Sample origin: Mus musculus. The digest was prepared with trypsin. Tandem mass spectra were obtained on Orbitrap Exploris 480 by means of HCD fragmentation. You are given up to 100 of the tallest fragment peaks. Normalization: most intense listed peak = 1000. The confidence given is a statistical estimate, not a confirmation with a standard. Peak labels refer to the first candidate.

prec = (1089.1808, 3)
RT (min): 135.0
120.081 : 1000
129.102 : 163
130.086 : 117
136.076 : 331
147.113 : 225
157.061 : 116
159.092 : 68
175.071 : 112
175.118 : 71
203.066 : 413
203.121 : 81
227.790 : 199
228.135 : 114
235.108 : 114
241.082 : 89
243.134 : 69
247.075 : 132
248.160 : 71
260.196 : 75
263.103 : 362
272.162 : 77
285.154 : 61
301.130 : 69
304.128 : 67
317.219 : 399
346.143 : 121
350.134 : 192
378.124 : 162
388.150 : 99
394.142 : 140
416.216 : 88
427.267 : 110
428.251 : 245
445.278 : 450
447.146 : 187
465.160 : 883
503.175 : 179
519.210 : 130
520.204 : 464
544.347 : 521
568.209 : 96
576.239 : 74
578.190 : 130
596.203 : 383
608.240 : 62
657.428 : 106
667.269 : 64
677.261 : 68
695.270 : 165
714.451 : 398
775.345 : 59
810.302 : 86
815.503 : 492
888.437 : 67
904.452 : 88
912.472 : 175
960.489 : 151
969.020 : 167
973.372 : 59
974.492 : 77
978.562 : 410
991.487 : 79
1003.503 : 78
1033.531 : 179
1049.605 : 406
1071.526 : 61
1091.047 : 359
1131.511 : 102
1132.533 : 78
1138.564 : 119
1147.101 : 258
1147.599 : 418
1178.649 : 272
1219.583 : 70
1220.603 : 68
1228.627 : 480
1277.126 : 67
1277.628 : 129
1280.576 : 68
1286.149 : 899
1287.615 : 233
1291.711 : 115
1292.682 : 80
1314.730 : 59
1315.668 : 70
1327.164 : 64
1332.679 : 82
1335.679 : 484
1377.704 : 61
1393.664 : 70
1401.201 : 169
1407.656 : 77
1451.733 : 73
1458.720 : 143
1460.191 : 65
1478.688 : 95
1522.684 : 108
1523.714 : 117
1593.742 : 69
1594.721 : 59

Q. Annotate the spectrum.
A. y1 +K = 147.113 | y2 +L = 260.196 | y3 +G = 317.219 | y4 +Q = 445.278 | y5 +V = 544.347 | y6 +I = 657.428 | y7 +G = 714.451 | y8 +T = 815.503 | y9 +Y = 978.562 | y10 +A = 1049.605 | y11 +E = 1178.649 | y12 +L = 1291.711 | y16^2+ = 912.472 | y17^2+ +L = 969.020 | y18^2+ +E = 1033.531 | y20^2+ +LN = 1147.101 | y21^2+ +Y = 1228.627 | y22^2+ +D = 1286.149 | y23^2+ +V = 1335.679 | y24^2+ +M = 1401.201 | y25^2+ +D = 1458.720 | b2 +SD = 203.066 | b3 +F = 350.134 | b4 +D = 465.160 | b5 +M = 596.203 | b6 +V = 695.270 | b7 +D = 810.302 | b8 +Y = 973.372 | y1-H2O = 129.102 | y1-NH3 = 130.086 | y4-H2O = 427.267 | y4-NH3 = 428.251 | y17-NH3^2+ = 960.489 | y22-H2O^2+ = 1277.126 | y22-NH3^2+ = 1277.628 | y23-NH3^2+ = 1327.164 | y26-NH3^2+ = 1523.714 | b4-H2O = 447.146 | b5-H2O = 578.190 | b6-H2O = 677.261 | a2 = 175.071 | a5 = 568.209 | internal-LN = 228.135 | internal-AY = 235.108 | internal-EL = 243.134 | internal-DM = 247.075 | internal-DF = 263.103 | internal-TGI = 272.162 | internal-VQG = 285.154 | internal-DMV = 346.143 | internal-FDM = 394.142 | immonium F = 120.081 | immonium Y = 136.076 | y20^2+ iso1 = 1147.599

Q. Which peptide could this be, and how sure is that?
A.
1) SDFDMVDYLNELRESC(cam)LEAYTGIVQGLK (confidence 0.99)

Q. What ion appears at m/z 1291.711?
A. The annotation at m/z 1291.711 is y12, which stands for the last 12 residues (LEAYTGIVQGLK), charge 1+.